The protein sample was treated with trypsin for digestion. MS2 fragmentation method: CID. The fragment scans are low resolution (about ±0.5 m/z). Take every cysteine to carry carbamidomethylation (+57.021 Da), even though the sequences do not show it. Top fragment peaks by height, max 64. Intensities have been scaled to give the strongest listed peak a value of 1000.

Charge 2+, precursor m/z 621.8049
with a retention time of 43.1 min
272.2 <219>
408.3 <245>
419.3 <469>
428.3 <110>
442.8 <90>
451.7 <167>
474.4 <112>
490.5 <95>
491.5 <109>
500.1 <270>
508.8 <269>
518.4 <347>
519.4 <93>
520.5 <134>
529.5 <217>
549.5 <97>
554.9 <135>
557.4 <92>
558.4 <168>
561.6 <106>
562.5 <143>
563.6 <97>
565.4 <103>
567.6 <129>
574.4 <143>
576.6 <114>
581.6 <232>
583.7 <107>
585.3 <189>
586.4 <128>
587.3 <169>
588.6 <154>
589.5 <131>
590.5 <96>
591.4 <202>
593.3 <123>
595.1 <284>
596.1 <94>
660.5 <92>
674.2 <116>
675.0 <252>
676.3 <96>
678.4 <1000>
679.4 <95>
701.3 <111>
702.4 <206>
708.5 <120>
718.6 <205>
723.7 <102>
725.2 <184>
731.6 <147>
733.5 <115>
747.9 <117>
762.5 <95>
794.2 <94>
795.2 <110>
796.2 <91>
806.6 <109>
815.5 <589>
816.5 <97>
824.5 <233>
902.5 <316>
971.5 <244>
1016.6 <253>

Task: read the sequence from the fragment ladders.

With a charge of 2+, the precursor at m/z 621.8049 amounts to 1241.595 Da as a neutral molecule.

The y-ion series, read from the C-terminus, with a start of 19.018 (water plus a proton):
y2 272.2: +253.2 = a gap that fits P + R (order open)
y3 419.3: +147.1 = F
y4 518.4: +99.1 = V
y5 678.4: +160.0 = C(+57.02)
y6 815.5: +137.1 = H
y7 902.5: +87.0 = S
y8 1016.6: +114.1 = N
MH+ - last y ion: 226.0 = a gap that fits E + P, or L/I + L/I (order open)

The b series is read from the N-terminus and starts from a proton (1.007):
b? 428.3: +427.3 = an unresolved gap
b? 565.4: +137.1 = H
b? 824.5: +259.1 = a gap that fits C(+57.02) + V, or K/Q + M (order open)
b? 971.5: +147.0 = F
MH+ minus water minus the last b ion: 253.1 = a gap that fits P + R (order open)

What the steps support is <gap 226.0>NSHCVF<gap 253.2>; they leave the rest open.

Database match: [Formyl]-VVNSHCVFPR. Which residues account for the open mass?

Gap 226.0 -> [Formyl]-VV (226.132)
Gap 253.2 -> PR (253.154)
Calculated mass 1241.598 Da; observed 1241.595 Da.

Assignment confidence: fairly confident
Ion assignments: y2 272.2; y6²⁺ 408.3; y3 419.3; b4 428.3; y8²⁺ 508.8; y4 518.4; y4+i 519.4; y9²⁺ 558.4; b5 565.4; y5 678.4; y5+i 679.4; y6 815.5; y6+i 816.5; b7 824.5; y7 902.5; b8 971.5; y8 1016.6